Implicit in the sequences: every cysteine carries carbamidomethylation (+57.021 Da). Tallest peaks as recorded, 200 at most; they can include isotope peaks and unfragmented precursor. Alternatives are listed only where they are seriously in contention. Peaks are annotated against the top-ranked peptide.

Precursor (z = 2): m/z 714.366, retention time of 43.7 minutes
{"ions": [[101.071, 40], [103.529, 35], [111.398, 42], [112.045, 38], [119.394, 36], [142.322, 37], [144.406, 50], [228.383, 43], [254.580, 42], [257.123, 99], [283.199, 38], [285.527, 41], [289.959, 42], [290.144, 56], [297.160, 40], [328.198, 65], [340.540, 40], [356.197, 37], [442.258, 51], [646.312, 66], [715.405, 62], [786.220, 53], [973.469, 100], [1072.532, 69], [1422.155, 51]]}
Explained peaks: 290.144 y2, 646.312 y5, 973.469 y8, 1072.532 y9, 257.123 b3, 101.071 a2
Interpretation: AGQVVQQALQDDR
Confidence in the match: probable
Formula: C58H98N20O22
Calculated monoisotopic mass: 1426.7165 Da
Intensity explained: 34%
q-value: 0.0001
Protein: Inositol-1-monophosphatase (IMPA1, A0A671Z4X4)
Position in protein: 19-31
Order not fixed by the main ion series: A1-Q3, Q6-A8, L9-D11, D12-R13

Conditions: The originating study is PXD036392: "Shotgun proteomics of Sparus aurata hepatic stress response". Organism(s): Sparus aurata. The sample: material: liver; trial: net handling; time: 45 days. Proteolytic enzyme: trypsin. Data were collected on Q Exactive.